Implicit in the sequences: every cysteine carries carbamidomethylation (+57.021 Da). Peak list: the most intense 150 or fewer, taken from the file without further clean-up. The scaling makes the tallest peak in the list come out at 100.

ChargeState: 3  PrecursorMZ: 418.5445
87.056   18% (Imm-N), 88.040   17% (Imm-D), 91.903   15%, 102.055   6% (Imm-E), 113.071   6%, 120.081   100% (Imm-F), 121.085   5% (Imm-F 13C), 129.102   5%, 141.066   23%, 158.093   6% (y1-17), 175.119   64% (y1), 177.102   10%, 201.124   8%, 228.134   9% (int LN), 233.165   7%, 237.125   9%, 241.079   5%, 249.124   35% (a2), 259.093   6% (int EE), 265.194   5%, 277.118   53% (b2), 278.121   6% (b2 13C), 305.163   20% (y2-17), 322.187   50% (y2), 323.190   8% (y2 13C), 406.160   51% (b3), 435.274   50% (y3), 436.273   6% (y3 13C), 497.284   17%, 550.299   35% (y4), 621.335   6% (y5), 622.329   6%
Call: FEELNADLFR
ID confidence: 99%
Modifications: none; Chemical formula: C57H84N14O18; Theoretical neutral mass: 1252.6088 Da; Mass error: +2.3 ppm; Bonds covered: 7 of 9; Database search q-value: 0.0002; Observed mass: 1252.612 Da; Stretches of unproven order: F1-E2, L4-N5

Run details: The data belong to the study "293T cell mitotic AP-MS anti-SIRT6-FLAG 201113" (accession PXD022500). The sample comes from Homo sapiens. Conditions of this sample: strain: HEK293T; material: cells; treatment: paclitaxel (mitotic arrest); time: mitosis; medium: DMEM with 10% fetal bovine serum; extract: anti-FLAG immunoprecipitation, in-gel digest. Digestion protease: trypsin. MS2 spectra: HCD, acquired on Q Exactive HF.